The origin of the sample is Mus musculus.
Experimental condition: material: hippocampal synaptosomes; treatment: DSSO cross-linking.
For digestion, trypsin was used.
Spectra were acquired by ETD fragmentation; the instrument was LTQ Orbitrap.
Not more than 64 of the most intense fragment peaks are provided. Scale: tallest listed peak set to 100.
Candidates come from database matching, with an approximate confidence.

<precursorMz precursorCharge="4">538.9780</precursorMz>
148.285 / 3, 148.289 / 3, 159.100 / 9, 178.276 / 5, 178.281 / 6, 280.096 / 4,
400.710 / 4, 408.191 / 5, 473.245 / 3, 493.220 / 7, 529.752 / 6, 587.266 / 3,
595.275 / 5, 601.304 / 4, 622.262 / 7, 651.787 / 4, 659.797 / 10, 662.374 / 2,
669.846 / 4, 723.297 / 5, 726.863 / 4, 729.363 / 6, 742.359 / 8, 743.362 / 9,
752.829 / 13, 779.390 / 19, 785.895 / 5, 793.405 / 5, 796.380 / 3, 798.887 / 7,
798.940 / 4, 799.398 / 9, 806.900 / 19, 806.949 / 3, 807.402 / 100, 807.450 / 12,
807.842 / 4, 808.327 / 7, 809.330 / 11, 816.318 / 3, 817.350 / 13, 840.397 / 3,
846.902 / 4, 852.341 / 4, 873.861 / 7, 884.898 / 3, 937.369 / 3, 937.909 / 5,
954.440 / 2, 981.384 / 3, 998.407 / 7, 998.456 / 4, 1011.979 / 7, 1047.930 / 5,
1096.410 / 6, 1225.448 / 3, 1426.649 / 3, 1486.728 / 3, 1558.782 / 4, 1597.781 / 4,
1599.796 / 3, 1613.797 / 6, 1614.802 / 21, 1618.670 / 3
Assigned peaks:
159.100  z1
400.710  z6^2
529.752  z8^2
587.266  z9^2
651.787  z10^2
873.861  z14^2
937.909  z15^2
280.096  c2
408.191  c3
723.297  c6
852.341  c7
981.384  c8
1096.410  c9
1225.448  c10
998.407  c16^2
Candidates, best first:
* M(ox)DKEEGEEDEEEEVQRR [99%]
Calculated monoisotopic mass: 2151.8862 Da
Precursor mass error: -1.5 ppm
Intensity explained: 16%
Bonds covered: 9 of 16
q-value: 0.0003
Source protein: N-acetyl-beta-glucosaminyl-glycoprotein 4-beta-N-acetylgalactosaminyltransferase 1 (B4galnt4, Q766D5)
Location: 409-425
Observed mass: 2151.883 Da